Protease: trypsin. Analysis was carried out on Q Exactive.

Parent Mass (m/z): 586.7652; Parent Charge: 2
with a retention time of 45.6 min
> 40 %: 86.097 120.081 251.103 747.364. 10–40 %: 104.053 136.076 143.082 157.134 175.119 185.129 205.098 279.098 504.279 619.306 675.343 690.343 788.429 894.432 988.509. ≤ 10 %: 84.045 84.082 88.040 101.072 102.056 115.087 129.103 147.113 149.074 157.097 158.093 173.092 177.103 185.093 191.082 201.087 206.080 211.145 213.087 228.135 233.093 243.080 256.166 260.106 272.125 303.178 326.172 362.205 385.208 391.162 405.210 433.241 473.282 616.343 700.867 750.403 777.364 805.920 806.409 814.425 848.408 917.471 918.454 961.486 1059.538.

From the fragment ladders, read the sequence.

Precursor: m/z 586.7652; charge: 2+; neutral mass: 1171.516 Da.

Here is the y series, read from the C-terminus and starting from water plus a proton (19.018):
y1 175.119: +156.101 = R
y3 405.210: +230.091 = tentatively E + T, or M + V, order unknown
y4 504.279: +99.069 = V
y5 619.306: +115.027 = D
y6 690.343: +71.037 = A
y7 747.364: +57.021 = G
y8 894.432: +147.068 = F
Taking the last y ion from MH+ leaves 278.09 = tentatively D + Y, or F + M, or M + M(+15.99), order unknown

Sequence with mass gaps: <gap 278.09>FGADV<gap 230.091>R.

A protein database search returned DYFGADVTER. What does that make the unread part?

Gap 278.09 -> DY (278.090)
Gap 230.091 -> TE (230.090)
Its calculated mass is 1171.515 Da, and the precursor gives 1171.516.

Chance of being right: 99%
Fragment ions: {"imm E-H2O": 84.045, "a1": 88.040, "imm E": 102.056, "imm F": 120.081, "imm Y": 136.076, "y1-NH3": 158.093, "y1": 175.119, "internal FG-CO": 177.103, "internal FG": 205.098, "a2": 251.103, "b2": 279.098, "internal FGAD": 391.162, "y3": 405.210, "y4": 504.279, "y5": 619.306, "y6": 690.343, "y7": 747.364, "y8": 894.432}
Probable second peptide in the scan: LAAEISDNLAR, charge 2, m/z 586.82; its peaks: b2 185.129, b3 256.166, b4 385.208, y4 473.282, y6 675.343, y7 788.429, y8 917.471, y9 988.509, y10 1059.538